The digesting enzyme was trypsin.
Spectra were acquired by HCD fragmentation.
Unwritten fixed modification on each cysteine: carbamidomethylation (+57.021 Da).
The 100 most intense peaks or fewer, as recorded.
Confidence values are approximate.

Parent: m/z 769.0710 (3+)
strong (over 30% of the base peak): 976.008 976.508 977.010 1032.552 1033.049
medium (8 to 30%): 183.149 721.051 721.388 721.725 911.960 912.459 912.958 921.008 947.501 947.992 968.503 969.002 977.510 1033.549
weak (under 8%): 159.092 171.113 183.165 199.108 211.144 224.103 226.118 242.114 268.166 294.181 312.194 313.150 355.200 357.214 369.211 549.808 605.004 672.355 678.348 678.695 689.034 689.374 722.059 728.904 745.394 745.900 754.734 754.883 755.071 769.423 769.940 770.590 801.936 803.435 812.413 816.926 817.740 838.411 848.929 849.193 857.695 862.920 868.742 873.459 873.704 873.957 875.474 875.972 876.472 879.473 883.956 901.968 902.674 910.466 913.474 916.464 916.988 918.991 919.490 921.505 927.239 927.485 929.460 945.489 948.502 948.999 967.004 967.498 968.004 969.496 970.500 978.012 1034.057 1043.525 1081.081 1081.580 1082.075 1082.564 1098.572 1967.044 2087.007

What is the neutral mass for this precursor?
From (m/z − 1.00728) × 3 we get 2304.191 Da.

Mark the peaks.
y8(2+) at 549.808; y11(2+) +VYE at 745.394; y12(2+) +L at 801.936; y13(2+) +F at 875.474; y14(2+) +S at 918.991; y15(2+) +G at 947.501; y16(2+) +G at 976.008; y17(2+) +L at 1032.552; y18(2+) +P at 1081.081; y18(3+) at 721.051; b2 +[Carbamyl]-TP at 242.114; b3 +L at 355.200; y14-17(2+) at 910.466; y16-18(2+) at 967.004; y16-17(2+) at 967.498; b2-18 at 224.103; internal LG at 171.113; internal PL-28 at 183.149; internal PL at 211.144; internal PLG at 268.166; y18(3+) isotope at 721.388; y18(3+) 2nd isotope at 721.725; y18(3+) 3rd isotope at 722.059; y11(2+) isotope at 745.900; y13(2+) isotope at 875.972; y13(2+) 2nd isotope at 876.472; y14(2+) isotope at 919.490; y16-17(2+) isotope at 968.004; y16-17(2+) 2nd isotope at 968.503; y16-17(2+) 3rd isotope at 969.002; y16(2+) isotope at 976.508; y16(2+) 2nd isotope at 977.010; y16(2+) 3rd isotope at 977.510; y17(2+) isotope at 1033.049; y17(2+) 2nd isotope at 1033.549; y17(2+) 3rd isotope at 1034.057; y18(2+) isotope at 1081.580; y18(2+) 2nd isotope at 1082.075

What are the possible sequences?
[Carbamyl]-TPLGGSFLVYESFLYRREK
ID confidence: very strong, 99%